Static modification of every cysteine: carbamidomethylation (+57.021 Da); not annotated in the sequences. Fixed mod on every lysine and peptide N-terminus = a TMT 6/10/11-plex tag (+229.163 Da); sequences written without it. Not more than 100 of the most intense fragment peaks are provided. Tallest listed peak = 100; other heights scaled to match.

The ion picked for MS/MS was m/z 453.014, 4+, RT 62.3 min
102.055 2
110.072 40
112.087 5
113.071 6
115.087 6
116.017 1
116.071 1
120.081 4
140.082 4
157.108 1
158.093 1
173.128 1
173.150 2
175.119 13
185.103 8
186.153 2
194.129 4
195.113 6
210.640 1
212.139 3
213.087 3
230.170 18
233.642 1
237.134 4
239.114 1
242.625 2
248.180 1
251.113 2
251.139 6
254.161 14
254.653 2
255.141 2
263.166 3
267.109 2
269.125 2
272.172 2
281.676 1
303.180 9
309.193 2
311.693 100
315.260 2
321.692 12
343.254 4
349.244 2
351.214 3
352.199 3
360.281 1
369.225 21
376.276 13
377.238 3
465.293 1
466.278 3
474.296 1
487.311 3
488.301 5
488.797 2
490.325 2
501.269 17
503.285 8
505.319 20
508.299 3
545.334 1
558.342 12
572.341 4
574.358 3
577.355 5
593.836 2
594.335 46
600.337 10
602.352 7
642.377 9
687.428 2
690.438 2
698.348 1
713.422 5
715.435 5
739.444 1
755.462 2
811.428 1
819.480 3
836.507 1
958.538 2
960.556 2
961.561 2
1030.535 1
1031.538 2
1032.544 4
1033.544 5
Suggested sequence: FLSIERPDPRPPR (confidence 0.99)
Monoisotopic mass: 1808.0260 Da
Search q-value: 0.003
Measured neutral mass: 1808.027 Da
Stretches of unproven order: R6-D8
Peaks accounted for: 311.693: y5(2+), 594.335: b8(2+), 369.225: y3, 230.170: whole tag, 254.161: y2-H2O, 175.119: y1, 303.180: y5-NH3(2+), 195.113: internal PP, 112.087: immonium R-NH3, 577.355: b3, 120.081: immonium F, 351.214: y3-H2O, 377.238: b1, 352.199: y3-NH3, 263.166: y4(2+), 508.299: y4-NH3, 819.480: b5, 213.087: internal PD, 272.172: y2, 490.325: b2, 690.438: b4, 349.244: a1, 254.653: y4-NH3(2+), 102.055: immonium E, 158.093: y1-NH3, 157.108: y1-H2O
Likely co-fragmented peptide: LCVLHEK [z=3] - 376.276: y1, 503.285: b2, 505.319: y2, 602.352: b3, 642.377: y3, 715.435: b4, 755.462: y4

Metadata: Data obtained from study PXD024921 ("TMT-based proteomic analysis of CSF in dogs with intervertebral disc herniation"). Organism(s): Canis lupus familiaris. Experimental condition: material: cerebrospinal fluid; multiplexed groups: intervertebral disc herniation and healthy control, with pooled internal standard. The proteins were cleaved with trypsin. Measurements were performed with Q Exactive Plus as the instrument.